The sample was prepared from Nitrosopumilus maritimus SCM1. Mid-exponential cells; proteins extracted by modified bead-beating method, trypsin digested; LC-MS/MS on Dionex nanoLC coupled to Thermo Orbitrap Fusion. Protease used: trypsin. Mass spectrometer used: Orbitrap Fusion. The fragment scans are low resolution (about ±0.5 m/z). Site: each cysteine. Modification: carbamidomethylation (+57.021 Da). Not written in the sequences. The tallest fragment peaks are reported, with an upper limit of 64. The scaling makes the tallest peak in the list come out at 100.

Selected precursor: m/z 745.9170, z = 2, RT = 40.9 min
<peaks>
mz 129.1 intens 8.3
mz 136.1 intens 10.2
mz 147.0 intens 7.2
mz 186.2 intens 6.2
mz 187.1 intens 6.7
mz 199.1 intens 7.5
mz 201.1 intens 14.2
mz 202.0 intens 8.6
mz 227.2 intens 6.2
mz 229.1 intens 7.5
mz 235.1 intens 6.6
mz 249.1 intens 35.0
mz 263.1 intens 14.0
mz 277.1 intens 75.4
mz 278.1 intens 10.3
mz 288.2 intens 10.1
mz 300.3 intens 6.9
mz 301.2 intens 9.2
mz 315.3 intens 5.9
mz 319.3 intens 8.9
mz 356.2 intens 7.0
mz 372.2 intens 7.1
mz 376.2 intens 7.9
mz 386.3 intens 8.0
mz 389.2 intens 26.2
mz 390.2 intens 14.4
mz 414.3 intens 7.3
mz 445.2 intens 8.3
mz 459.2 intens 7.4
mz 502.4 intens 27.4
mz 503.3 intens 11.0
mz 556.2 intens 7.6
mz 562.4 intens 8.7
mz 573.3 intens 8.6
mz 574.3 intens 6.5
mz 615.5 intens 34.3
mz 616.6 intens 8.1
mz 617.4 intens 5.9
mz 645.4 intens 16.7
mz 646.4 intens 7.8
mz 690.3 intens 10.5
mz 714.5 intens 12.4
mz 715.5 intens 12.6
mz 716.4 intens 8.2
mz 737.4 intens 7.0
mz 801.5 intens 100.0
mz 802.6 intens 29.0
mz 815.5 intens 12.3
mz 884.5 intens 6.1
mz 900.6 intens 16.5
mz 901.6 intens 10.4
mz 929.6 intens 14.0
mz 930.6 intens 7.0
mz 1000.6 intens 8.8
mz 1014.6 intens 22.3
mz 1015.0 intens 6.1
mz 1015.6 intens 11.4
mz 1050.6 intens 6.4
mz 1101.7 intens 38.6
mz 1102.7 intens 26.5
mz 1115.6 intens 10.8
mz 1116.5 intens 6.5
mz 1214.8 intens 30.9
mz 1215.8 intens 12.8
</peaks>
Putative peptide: FELSNVSVILGNAK
Probability correct: 99%
Theoretical neutral mass: 1489.8140 Da | Error: +3.6 ppm | Share of listed intensity explained: 64% | Bond coverage: 10 of 13 | Protein: Probable cobalt-precorrin-6B C(15)-methyltransferase (decarboxylating) (cbiT, A9A548) | Residues the ladder does not order: F1-E2, G11-A13
Interpreted peaks: 129.1 y1-H2O, 147.0 y1, 201.1 y2-NH3, 249.1 a2, 277.1 b2, 315.3 y3-NH3, 389.2 y4, 390.2 b3, 459.2 b4-H2O, 502.4 y5, 503.3 y5 13C, 573.3 b5-H2O, 615.5 y6, 616.6 y6 13C, 690.3 b6, 714.5 y7, 801.5 y8, 802.6 y8 13C, 900.6 y9, 901.6 y9 13C, 1014.6 y10, 1101.7 y11, 1102.7 b10, 1214.8 y12, 1215.8 y12 13C